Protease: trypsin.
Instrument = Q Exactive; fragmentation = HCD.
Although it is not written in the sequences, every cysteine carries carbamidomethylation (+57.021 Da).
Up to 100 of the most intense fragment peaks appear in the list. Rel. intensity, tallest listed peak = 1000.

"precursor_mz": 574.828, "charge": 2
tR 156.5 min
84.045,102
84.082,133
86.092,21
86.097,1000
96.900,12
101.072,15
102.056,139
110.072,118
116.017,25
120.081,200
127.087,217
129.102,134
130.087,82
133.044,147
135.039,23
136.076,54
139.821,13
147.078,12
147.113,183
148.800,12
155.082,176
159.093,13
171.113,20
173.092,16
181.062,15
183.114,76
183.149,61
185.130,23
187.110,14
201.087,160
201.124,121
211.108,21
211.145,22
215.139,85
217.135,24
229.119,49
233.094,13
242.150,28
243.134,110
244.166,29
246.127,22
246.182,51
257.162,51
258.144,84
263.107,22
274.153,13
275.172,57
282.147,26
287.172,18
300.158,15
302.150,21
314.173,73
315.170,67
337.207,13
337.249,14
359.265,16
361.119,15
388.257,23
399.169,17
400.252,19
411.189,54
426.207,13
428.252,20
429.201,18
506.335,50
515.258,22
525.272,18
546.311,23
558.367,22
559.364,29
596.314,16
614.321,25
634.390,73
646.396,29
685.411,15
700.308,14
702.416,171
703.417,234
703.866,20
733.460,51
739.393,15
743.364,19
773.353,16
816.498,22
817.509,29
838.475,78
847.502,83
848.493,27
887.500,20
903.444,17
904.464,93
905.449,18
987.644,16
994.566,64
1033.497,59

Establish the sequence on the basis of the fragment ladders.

Precursor: m/z 574.828; charge: 2+; neutral mass: 1147.641 Da.

y ladder as read from the C-terminus, with water plus a proton (19.018) as the base:
y1 147.113: +128.095 = K
y2 246.182: +99.069 = V
y3 359.265: +113.083 = L/I
y4 506.335: +147.070 = F
y5 634.390: +128.055 = Q
y6 733.460: +99.070 = V
y7 847.502: +114.042 = N
y8 994.566: +147.064 = F
The last y ion falls 154.08 short of MH+, which corresponds to a gap that may be G + P (this step gives no order)

b series, read from the N-terminus, beginning at a proton (1.007):
b2 155.082: +154.075 = a gap that may be G + P (this step gives no order)
b3 302.150: +147.068 = F
b5 515.258: +213.108 = a gap that may be G + R, or N + V (this step gives no order)

These steps get as far as {154.075}FNVQFLVK, leaving the gaps open. L = Leu or Ile.

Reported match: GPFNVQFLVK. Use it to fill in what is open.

The gap of 154.075 is GP, calculated 154.074.
The whole peptide comes to 1147.639 Da, against 1147.641 measured.

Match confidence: near certain
Fragment assignments: imm. L/I at 86.097, a2 at 127.087, imm. F at 120.081, y1 at 147.113, b2 at 155.082, y1-H2O at 129.102, imm. K-NH3 at 84.082, imm. Q-NH3 at 84.045, y7 at 847.502, y1-NH3 at 130.087, y5 at 634.390, y8 at 994.566, y6 at 733.460, y2 at 246.182, y4 at 506.335, y9(2+) at 546.311, b5 at 515.258, b3 at 302.150, b4-NH3 at 399.169, b7-NH3 at 773.353, y3 at 359.265, imm. Q at 101.072, a3 at 274.153